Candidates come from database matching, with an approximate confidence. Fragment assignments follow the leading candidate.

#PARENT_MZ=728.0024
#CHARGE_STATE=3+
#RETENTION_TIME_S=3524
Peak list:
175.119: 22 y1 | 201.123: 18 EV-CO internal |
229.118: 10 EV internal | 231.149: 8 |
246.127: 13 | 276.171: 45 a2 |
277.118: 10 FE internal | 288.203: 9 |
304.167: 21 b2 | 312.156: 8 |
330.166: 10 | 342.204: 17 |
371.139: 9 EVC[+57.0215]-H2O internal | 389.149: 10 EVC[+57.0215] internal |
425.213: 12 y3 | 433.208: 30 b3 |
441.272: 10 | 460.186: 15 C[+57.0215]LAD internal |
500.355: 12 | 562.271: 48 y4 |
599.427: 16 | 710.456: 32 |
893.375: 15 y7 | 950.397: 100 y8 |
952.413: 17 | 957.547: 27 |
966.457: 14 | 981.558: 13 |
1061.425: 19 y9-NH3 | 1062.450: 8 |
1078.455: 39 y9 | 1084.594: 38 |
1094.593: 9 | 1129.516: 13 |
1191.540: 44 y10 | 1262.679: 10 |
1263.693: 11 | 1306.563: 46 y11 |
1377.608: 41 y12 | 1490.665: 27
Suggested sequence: [+57.0215]-VFEVC[+57.0215]LADLQGSEDHSYR, 65%

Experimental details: Source organism: Candida albicans. Conditions of this sample: strain: T0; genotype: wild type; material: cells; medium: YPD; time: exponential phase (OD 1.0-1.5). Digestion enzyme: trypsin. Instrument | Q Exactive.